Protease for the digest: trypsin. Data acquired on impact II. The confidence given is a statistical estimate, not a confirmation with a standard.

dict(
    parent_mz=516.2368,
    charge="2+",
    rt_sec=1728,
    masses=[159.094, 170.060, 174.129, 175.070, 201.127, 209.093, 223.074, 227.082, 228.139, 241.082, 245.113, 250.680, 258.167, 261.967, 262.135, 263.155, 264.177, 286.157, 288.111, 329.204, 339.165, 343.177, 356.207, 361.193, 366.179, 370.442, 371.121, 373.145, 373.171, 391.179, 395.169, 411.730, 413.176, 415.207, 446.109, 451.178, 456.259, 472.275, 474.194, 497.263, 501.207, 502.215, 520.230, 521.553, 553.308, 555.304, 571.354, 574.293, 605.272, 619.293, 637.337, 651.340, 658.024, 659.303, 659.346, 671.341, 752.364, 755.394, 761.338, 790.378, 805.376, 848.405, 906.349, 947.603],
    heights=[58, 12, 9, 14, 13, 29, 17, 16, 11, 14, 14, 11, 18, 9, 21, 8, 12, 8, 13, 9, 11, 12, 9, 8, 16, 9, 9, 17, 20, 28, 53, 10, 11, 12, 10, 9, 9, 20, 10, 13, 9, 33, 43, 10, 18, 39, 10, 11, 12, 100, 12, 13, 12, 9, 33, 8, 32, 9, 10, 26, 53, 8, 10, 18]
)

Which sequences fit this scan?
EPWVEEDK
Certainty: 0.99

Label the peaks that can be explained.
262.135 -> y2, 391.179 -> y3, 520.230 -> y4, 619.293 -> y5, 805.376 -> y6, 413.176 -> b3, 245.113 -> y2-NH3, 373.171 -> y3-H2O, 502.215 -> y4-H2O, 209.093 -> b2-H2O, 395.169 -> b3-H2O, 159.094 -> Imm-W

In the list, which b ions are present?
b3.

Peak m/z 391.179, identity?
m/z 391.179 is assigned as y3, that is, the last 3 residues (EDK), charge 1+.